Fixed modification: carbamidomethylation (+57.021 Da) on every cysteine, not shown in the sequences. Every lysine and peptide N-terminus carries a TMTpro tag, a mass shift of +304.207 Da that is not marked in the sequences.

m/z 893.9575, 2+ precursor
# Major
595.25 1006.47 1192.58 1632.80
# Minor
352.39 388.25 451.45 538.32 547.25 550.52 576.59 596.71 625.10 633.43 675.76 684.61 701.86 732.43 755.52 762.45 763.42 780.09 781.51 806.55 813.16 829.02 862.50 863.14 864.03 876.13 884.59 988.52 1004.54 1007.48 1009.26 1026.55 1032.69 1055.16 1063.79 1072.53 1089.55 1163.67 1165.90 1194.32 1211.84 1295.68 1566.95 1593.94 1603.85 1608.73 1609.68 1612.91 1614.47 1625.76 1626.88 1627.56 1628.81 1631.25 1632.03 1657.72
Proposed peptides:
* DRGEEDADGSK, almost certain, 99%
PTMs: only the fixed ones
Molecular formula: C60[13C]14H121N17[15N]4O29
Monoisotopic mass: 1785.8990 Da
Bond coverage: 7 of 10
Neutral mass: 1785.900 Da
Order not shown by the fragments: R2-G3, E5-D6, A7-D8
Annotated peaks:
ion	m/z
b8	1192.58
b6	1006.47
y3	595.25
y5	781.51
b8²⁺	596.71
y10²⁺	684.61
y5-H2O	763.42
b6-H2O	988.52
y2	538.32
b3	633.43
y1	451.45
b4	762.45

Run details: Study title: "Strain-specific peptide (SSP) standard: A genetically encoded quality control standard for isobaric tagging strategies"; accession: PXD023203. organism=Mus musculus. Recorded for this sample: material: liver; mixed channels: liver from 8 mouse strains (129S1/SvImJ, A/J, C57BL/6J, CAST/EiJ, NOD/ShiLtJ, NZO/HlLtJ, PWK/PhJ, WSB/EiJ). Proteolytic enzyme: trypsin. Note that the data were acquired on Orbitrap Eclipse with CID fragmentation. Fragment tolerance: 0.5 m/z.